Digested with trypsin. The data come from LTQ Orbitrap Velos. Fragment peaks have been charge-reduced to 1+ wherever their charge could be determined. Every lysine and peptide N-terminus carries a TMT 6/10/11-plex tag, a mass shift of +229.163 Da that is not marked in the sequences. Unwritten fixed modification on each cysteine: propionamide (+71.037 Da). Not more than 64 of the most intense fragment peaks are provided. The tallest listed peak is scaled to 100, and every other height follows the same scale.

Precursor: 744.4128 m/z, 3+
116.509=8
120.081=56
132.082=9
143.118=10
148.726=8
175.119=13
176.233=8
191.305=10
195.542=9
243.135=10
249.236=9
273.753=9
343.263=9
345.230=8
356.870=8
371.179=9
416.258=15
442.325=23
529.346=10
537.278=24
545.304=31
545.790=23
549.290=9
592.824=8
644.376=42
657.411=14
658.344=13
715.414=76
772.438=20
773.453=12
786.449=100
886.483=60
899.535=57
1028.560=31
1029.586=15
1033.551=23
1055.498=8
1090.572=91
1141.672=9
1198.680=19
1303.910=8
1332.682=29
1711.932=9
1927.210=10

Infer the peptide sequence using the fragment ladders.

The neutral mass of the precursor (m/z 744.4128, 3+) is 2230.217 Da.

For the y series, read from the C-terminus and start from water plus a proton (19.018):
y1 175.119: +156.101 = R
y3 345.230: +170.111 = possibly A + V, or G + L/I (order not shown)
y4 416.258: +71.028 = A
y5 545.304: +129.046 = E
y6 644.376: +99.072 = V
y7 715.414: +71.038 = A
y8 786.449: +71.035 = A
y9 899.535: +113.086 = L/I
y10 1028.560: +129.025 = E
y12 1198.680: +170.120 = possibly A + V, or G + L/I (order not shown)
Subtract the last y ion from the whole peptide (MH+): 1032.54 = a gap, left open

For the b series, read from the N-terminus and start from a proton (1.007):
b2 442.325: +441.318 = possibly L/I + V, after taking off the terminal +229.16 (order not shown)
b3 529.346: +87.021 = S
b4 657.411: +128.065 = Q
b5 772.438: +115.027 = D
b6 886.483: +114.045 = N
b7 1033.551: +147.068 = F
b8 1090.572: +57.021 = G
b10 1332.682: +242.110 = possibly E + L/I, or N + Q (order not shown)

Across the two ladders, b 1090.572 to the complement of y 1028.560: 113.10 = L/I

Combined: [441.318 Da]SQDNFGLELAAVEA[170.111 Da]R. These steps give only the mass of each gap. Leu and Ile weigh the same, so both are written L.

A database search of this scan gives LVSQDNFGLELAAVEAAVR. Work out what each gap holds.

(+229.16)-LV weighs 441.315, for the gap of 441.318.
AV weighs 170.106, for the gap of 170.111.
Total: 2230.216 Da calculated, 2230.217 Da from the precursor.

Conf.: firm
Fragment matches:
m/z 175.119: y1 +R
m/z 345.230: y3 +AV
m/z 416.258: y4 +A
m/z 545.304: y5 +E
m/z 644.376: y6 +V
m/z 715.414: y7 +A
m/z 786.449: y8 +A
m/z 899.535: y9 +L
m/z 1028.560: y10 +E
m/z 1141.672: y11 +L
m/z 1198.680: y12 +G
m/z 442.325: b2 +LV
m/z 529.346: b3 +S
m/z 657.411: b4 +Q
m/z 772.438: b5 +D
m/z 886.483: b6 +N
m/z 1033.551: b7 +F
m/z 1090.572: b8 +G
m/z 1332.682: b10 +LE
m/z 243.135: internal-LE
m/z 120.081: imm F